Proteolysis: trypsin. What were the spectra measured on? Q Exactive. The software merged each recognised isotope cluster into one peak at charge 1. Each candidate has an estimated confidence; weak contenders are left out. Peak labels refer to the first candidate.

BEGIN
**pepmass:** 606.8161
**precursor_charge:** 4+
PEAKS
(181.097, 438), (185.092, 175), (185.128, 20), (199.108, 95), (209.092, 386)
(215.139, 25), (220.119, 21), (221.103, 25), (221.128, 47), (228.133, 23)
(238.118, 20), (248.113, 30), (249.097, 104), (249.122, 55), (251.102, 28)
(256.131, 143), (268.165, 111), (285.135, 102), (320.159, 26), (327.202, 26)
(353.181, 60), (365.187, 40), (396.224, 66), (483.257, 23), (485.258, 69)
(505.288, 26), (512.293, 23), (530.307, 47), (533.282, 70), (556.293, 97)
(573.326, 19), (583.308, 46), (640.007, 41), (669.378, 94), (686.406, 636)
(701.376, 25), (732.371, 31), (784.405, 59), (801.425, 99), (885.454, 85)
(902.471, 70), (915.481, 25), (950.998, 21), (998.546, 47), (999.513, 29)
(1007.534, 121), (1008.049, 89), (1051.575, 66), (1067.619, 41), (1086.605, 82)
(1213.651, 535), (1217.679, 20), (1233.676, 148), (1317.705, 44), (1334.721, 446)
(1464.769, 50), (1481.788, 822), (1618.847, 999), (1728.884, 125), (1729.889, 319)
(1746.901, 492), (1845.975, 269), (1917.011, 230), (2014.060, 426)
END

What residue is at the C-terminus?
R = arginine.

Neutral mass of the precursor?
Subtract 1.00728 from the m/z and multiply the result by 4: 2423.235 Da.

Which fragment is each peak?
mz,ion
185.092,int. PS
185.128,int. AL
199.108,a2
209.092,b2-H2O
215.139,int. LT
221.128,int. FT-CO
228.133,int. VQ
238.118,int. SPA-H2O
249.122,int. FT
256.131,int. SPA
268.165,int. PAV
285.135,int. HF
320.159,int. TFA
353.181,int. PSPA
396.224,int. PAVQ
485.258,y4-NH3
533.282,int. PAVQH
556.293,y5-NH3
573.326,y5
669.378,y6-NH3
686.406,y6
784.405,y7-NH3
801.425,y7
885.454,y8-NH3
902.471,y8
998.546,y9-NH3
1007.534,y18^2
1086.605,y10
1233.676,y11
1317.705,y12-NH3
1334.721,y12
1464.769,y13-NH3
1481.788,y13
1618.847,y14
1728.884,y15-H2O
1729.889,y15-NH3
1746.901,y15
1845.975,y16
1917.011,y17
2014.060,y18

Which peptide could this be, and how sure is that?
EPPSPAVQHFTFALTDLAGNRR
Confidence: 99%